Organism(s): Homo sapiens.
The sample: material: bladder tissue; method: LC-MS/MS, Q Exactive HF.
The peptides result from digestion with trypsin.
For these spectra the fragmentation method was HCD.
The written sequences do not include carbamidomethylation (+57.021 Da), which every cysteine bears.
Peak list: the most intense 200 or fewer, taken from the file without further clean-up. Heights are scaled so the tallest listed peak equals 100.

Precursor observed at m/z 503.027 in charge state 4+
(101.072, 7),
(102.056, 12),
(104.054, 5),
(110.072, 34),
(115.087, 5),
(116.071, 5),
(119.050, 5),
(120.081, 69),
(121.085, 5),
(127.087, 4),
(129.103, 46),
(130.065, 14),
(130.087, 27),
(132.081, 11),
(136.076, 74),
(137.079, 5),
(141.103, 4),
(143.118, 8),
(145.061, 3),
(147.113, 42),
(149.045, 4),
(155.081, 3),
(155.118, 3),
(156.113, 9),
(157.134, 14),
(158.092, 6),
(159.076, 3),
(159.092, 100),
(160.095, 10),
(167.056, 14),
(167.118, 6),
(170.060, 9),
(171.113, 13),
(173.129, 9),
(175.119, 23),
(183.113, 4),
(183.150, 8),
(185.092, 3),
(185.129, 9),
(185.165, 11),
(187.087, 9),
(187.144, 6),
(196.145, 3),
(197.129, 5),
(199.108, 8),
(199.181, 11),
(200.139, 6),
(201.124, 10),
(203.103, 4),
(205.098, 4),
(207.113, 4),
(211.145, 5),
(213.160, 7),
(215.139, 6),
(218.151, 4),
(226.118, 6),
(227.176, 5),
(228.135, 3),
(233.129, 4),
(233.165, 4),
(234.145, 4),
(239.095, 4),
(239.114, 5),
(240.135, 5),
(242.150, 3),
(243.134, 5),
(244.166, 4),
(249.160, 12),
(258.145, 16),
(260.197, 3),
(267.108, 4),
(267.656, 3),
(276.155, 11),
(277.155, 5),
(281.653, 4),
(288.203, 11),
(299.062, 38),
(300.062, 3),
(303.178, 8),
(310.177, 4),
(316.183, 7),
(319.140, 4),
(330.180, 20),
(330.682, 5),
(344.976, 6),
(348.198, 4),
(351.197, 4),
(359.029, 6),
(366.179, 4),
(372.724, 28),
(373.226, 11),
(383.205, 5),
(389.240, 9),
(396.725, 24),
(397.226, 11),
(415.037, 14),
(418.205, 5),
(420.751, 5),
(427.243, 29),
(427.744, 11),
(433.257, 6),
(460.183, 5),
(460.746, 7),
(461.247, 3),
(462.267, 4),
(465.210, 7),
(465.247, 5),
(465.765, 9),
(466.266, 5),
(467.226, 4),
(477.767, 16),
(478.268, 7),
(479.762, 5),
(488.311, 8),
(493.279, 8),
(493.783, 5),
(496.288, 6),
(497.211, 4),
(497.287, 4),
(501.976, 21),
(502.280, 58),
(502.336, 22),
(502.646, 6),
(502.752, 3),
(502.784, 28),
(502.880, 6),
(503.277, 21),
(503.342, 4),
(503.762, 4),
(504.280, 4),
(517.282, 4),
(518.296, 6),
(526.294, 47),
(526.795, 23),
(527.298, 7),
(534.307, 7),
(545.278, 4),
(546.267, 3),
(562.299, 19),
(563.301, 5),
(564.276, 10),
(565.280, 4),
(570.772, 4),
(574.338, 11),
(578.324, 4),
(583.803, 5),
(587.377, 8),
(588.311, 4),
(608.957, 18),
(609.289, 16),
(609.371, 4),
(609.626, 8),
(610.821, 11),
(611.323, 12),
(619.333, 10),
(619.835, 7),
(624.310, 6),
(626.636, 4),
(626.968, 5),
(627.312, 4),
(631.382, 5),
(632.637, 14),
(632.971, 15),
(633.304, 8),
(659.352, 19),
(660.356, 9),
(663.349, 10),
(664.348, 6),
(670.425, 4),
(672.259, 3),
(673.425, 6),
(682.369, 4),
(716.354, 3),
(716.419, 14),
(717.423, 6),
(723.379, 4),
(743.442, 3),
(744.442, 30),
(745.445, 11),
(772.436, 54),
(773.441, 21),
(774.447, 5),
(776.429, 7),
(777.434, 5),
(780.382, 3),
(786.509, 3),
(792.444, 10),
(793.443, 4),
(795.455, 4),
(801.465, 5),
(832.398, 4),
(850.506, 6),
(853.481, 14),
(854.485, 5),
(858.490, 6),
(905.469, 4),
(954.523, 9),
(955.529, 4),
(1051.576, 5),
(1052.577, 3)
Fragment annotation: 102.056 imm(E), 110.072 imm(H), 129.103 y1-H2O, 130.087 y1-NH3, 136.076 imm(Y), 137.079 imm(Y) 13C, 147.113 y1, 159.092 imm(W), 160.095 imm(W) 13C, 171.113 internal PT-CO, 183.150 internal PL-CO, 185.165 internal VL-CO, 199.108 internal PT, 211.145 internal PL, 213.160 internal VL, 215.139 internal LE-CO, 239.114 internal TH, 243.134 internal LE, 249.160 a2, 258.145 y2-H2O, 267.108 internal HE, 276.155 y2, 281.653 b4^2, 330.180 b5^2, 330.682 b5^2 13C, 351.197 y9^3, 366.179 internal HEV, 383.205 internal REP, 389.240 y3, 397.226 internal PLW, 427.243 y7^2, 427.744 y7^2 13C, 433.257 b3, 465.210 internal PTHE, 465.247 internal HEVV, 467.226 internal THEV, 477.767 y8^2, 478.268 y8^2 13C, 479.762 b7^2, 488.311 y4, 496.288 internal LREP, 497.287 internal LREP 13C, 526.294 y9^2, 526.795 y9^2 13C, 527.298 y9^2 13C2, 534.307 a4, 545.278 b4-NH3, 562.299 b4, 563.301 b4 13C, 564.276 internal PTHEV, 565.280 internal PTHEV 13C, 578.324 y14^3, 587.377 y5, 610.821 y10-NH3^2, 611.323 y10-NH3^2 13C, 619.333 y10^2, 619.835 y10^2 13C, 659.352 b5, 660.356 b5 13C, 663.349 internal PTHEVV, 664.348 internal PTHEVV 13C, 716.419 y6, 717.423 y6 13C, 744.442 a6, 745.445 a6 13C, 772.436 b6, 773.441 b6 13C, 774.447 b6 13C2, 853.481 y7, 854.485 y7 13C, 954.523 y8, 955.529 y8 13C, 1051.576 y9, 1052.577 y9 13C
Best match: YLREPLWPTHEVVLEK
Assignment confidence: 99%
Other possibilities: none in contention
Elemental formula: C95H145N23O25 | Calculated monoisotopic mass: 2008.0782 Da | Intensity explained: 50% | Cleavages seen: 14 of 15 | Taxon: Homo sapiens